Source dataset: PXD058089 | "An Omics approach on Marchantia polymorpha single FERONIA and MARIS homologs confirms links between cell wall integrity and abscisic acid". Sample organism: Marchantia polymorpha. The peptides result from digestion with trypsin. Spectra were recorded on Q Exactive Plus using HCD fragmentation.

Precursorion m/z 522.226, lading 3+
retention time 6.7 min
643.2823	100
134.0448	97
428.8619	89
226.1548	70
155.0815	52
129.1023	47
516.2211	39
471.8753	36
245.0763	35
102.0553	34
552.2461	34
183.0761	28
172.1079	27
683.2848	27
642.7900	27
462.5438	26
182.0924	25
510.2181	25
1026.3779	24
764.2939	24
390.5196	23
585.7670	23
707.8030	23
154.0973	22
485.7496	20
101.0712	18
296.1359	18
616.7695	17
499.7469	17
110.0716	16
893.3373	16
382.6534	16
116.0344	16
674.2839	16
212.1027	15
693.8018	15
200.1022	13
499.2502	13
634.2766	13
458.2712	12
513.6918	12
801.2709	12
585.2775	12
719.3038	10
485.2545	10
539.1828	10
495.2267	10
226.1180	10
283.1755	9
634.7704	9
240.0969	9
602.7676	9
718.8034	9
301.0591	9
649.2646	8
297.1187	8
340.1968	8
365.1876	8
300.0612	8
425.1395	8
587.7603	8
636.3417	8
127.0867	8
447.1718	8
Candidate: QAGGPKPQGGHGDDED (high)
Mods: none | Explained intensity: 63% | Cleavages seen: 6 of 15 | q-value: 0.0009 | Order taken from the database: G3-K6, G9-E15
Peaks accounted for:
a1: 101.0712
imm(E): 102.0553
imm(H): 110.0716
y1-18: 116.0344
internal GP-28: 127.0867
y1: 134.0448
internal GP: 155.0815
a2: 172.1079
b2-18: 182.0924
b2-17: 183.0761
b2: 200.1022
internal GGP: 212.1027
internal PQ: 226.1180
internal PK: 226.1548
b3-17: 240.0969
y2-18: 245.0763
internal GPK: 283.1755
b4-18: 296.1359
b4-17: 297.1187
internal GGPK: 340.1968
internal HGDD: 425.1395
b11-18^2+: 499.2502
b11-17^2+: 499.7469
y10^2+: 513.6918
precursor-18^3+: 516.2211
b13-18^2+: 585.2775
b13-17^2+: 585.7670
b7: 636.3417
b14-18^2+: 642.7900
b14-17^2+: 643.2823
y14-18^2+: 674.2839
y14^2+: 683.2848
b15-17^2+: 707.8030
y15^2+: 718.8034
y15^2+ isotope: 719.3038
y8: 801.2709
y10: 1026.3779